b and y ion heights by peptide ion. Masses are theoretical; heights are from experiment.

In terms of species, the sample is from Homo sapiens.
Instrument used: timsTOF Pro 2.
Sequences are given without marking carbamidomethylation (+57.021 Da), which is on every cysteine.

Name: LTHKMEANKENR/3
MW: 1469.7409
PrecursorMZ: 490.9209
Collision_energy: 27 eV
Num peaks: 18
330.675 100 y5²⁺
366.193 87 y6²⁺
370.692 8 b6²⁺
418.204 88 y3
480.293 32 b4
496.235 48 y8²⁺
546.299 38 y4
560.282 51 y9²⁺
628.812 79 y10²⁺
660.342 52 y5
679.336 56 y11²⁺
731.379 10 y6
740.376 8 b6
811.413 35 b7
860.422 8 y7
991.463 47 y8
1053.551 9 b9
1119.557 39 y9

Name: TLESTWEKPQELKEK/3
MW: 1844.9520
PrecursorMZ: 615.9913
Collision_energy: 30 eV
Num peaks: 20
344.182 24 b3
404.250 10 y3
431.214 15 b4
436.248 14 y7²⁺
500.295 25 y8²⁺
517.334 3 y4
600.798 18 b10²⁺
646.377 12 y5
657.856 63 y10²⁺
708.380 21 y11²⁺
718.341 9 b6
751.896 36 y12²⁺
774.436 14 y6
816.417 100 y13²⁺
850.430 17 b14²⁺
871.488 34 y7
872.959 14 y14²⁺
975.478 7 b8
999.583 6 y8
1128.626 18 y9

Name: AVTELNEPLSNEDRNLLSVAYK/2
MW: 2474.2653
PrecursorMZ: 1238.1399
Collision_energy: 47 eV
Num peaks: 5
381.213 82 y3
567.314 15 y5
680.398 100 y6
757.373 91 b7
1178.653 39 y10

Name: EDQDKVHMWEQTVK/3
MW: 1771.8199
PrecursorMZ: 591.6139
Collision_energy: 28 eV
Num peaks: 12
475.287 63 y4
492.216 84 b8²⁺
529.758 76 y8²⁺
604.330 76 y5
643.340 79 y10²⁺
700.853 92 y11²⁺
715.326 35 b6
764.330 28 b12²⁺
764.882 100 y12²⁺
790.409 65 y6
921.450 26 y7
1058.509 57 y8

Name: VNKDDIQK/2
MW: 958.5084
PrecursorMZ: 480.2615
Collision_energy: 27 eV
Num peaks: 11
214.119 58 b2
275.171 67 y2
388.255 57 y3
457.241 7 b4
503.282 100 y4
572.267 91 b5
618.309 57 y5
685.352 31 b6
746.404 76 y6
813.410 45 b7
860.447 83 y7

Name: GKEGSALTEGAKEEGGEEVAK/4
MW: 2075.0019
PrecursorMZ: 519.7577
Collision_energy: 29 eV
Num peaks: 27
218.150 12 y2
317.218 9 y3
372.188 16 b4
372.698 24 b8²⁺
446.261 11 y4
459.220 16 b5
530.257 56 b6
538.267 21 y10²⁺
575.304 27 y5
602.296 100 y12²⁺
632.325 14 y6
643.341 23 b7
666.818 26 y13²⁺
689.346 17 y7
717.341 44 y14²⁺
722.849 9 b15²⁺
744.389 15 b8
773.883 12 y15²⁺
809.402 12 y16²⁺
815.881 11 b17²⁺
818.389 6 y8
880.403 6 b18²⁺
947.432 21 y9
1001.490 14 b11
1075.527 3 y10
1146.564 2 y11
1258.627 5 b13

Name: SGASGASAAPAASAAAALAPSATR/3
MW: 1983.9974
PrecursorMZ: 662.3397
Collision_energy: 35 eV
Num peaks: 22
360.151 40 b5
431.188 40 b6
518.221 35 b7
531.289 69 y5
589.258 49 b8
602.326 76 y6
660.295 46 b9
663.362 40 y15²⁺
715.410 100 y7
757.348 27 b10
786.447 89 y8
828.385 23 b11
857.484 32 y9
899.422 17 b12
928.521 46 y10
986.454 38 b13
999.558 29 y11
1057.491 28 b14
1086.590 66 y12
1128.528 17 b15
1199.565 7 b16
1270.602 18 b17

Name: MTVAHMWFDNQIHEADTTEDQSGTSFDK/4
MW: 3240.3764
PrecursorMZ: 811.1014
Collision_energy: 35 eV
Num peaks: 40
262.140 10 y2
332.164 10 b3
403.201 6 b4
409.208 10 y3
435.204 18 y8²⁺
492.717 14 y9²⁺
496.240 25 y4
502.728 4 b8²⁺
540.260 8 b5
557.238 10 y10²⁺
560.241 7 b9²⁺
597.288 21 y5
617.263 11 b10²⁺
654.309 39 y6
658.286 11 y12²⁺
671.300 9 b6
681.292 13 b11²⁺
741.341 100 y7
806.363 11 b13²⁺
857.380 5 b7
869.400 21 y8
870.885 4 b14²⁺
906.403 9 b15²⁺
940.911 20 y17²⁺
963.917 27 b16²⁺
984.427 15 y9
1004.448 17 b8
1014.441 16 b17²⁺
1064.964 10 b18²⁺
1113.469 6 y10
1119.475 2 b9
1119.475 12 y20²⁺
1129.486 22 b19²⁺
1186.999 18 b20²⁺
1193.009 10 y21²⁺
1214.517 5 y11
1251.028 14 b21²⁺
1361.577 7 b11
1417.095 5 b25²⁺
1474.661 8 b12

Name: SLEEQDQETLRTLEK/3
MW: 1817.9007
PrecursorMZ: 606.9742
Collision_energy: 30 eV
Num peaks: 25
201.123 13 b2
330.166 11 b3
389.239 7 y3
430.764 12 y7²⁺
459.209 4 b4
490.287 10 y4
495.285 16 y8²⁺
559.314 14 y9²⁺
616.828 38 y10²⁺
646.388 7 y5
680.857 25 y11²⁺
702.294 8 b6
715.842 7 b12²⁺
745.378 43 y12²⁺
759.472 8 y6
772.384 8 b13²⁺
809.900 100 y13²⁺
836.905 9 b14²⁺
860.520 15 y7
866.442 6 y14²⁺
959.395 6 b8
989.563 11 y8
1117.621 10 y9
1232.648 7 y10
1360.707 6 y11

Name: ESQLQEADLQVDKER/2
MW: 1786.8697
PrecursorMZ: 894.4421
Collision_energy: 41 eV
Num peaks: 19
304.162 78 y2
345.140 52 b3
432.257 62 y3
458.225 60 b4
547.283 46 y4
586.283 25 b5
646.352 51 y5
715.326 57 b6
774.410 43 y6
786.363 39 b7
887.495 100 y7
901.390 66 b8
1002.521 33 y8
1014.474 38 b9
1073.559 27 y9
1142.532 67 b10
1202.601 27 y10
1330.660 25 y11
1443.744 12 y12

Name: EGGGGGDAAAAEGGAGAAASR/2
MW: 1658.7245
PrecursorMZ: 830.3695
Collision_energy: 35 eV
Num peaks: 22
333.188 59 y3
404.225 34 y4
530.184 44 b7
532.284 45 y6
601.221 70 b8
603.321 78 y7
660.342 64 y8
672.258 72 b9
717.364 71 y9
743.295 30 b10
814.333 69 b11
846.406 45 y10
917.444 50 y11
943.375 55 b12
988.481 78 y12
1057.418 12 b14
1059.518 62 y13
1128.455 100 b15
1130.555 56 y14
1185.477 36 b16
1245.582 33 y15
1359.625 15 y17

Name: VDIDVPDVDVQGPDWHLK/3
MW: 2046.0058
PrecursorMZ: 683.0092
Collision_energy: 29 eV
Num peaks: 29
328.187 33 b3
397.256 29 y3
398.211 16 y6²⁺
443.214 42 b4
540.285 34 y9²⁺
542.282 48 b5
583.335 29 y4
597.799 19 y10²⁺
647.333 16 y11²⁺
698.362 42 y5
753.373 100 y13²⁺
754.362 42 b7
795.415 13 y6
802.907 19 y14²⁺
852.436 58 y7
853.430 34 b8
860.420 43 y15²⁺
894.415 5 b16²⁺
916.963 55 y16²⁺
968.457 20 b9
974.476 41 y17²⁺
980.495 21 y8
1067.526 25 b10
1079.563 6 y9
1194.590 18 y10
1195.584 18 b11
1252.606 12 b12
1293.659 31 y11
1505.738 15 y13

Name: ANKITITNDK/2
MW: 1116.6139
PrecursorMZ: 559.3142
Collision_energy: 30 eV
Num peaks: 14
262.140 32 y2
314.182 32 b3
376.183 29 y3
427.266 26 b4
477.230 100 y4
528.314 23 b5
590.314 29 y5
641.398 24 b6
691.362 91 y6
742.446 16 b7
804.446 43 y7
856.489 20 b8
932.541 53 y8
971.516 29 b9

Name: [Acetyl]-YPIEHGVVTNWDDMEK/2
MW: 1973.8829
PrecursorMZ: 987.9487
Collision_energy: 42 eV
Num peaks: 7
407.196 52 y3
522.223 86 y4
637.250 78 y5
823.329 100 y6
937.372 56 y7
1038.420 27 y8
1152.568 43 b10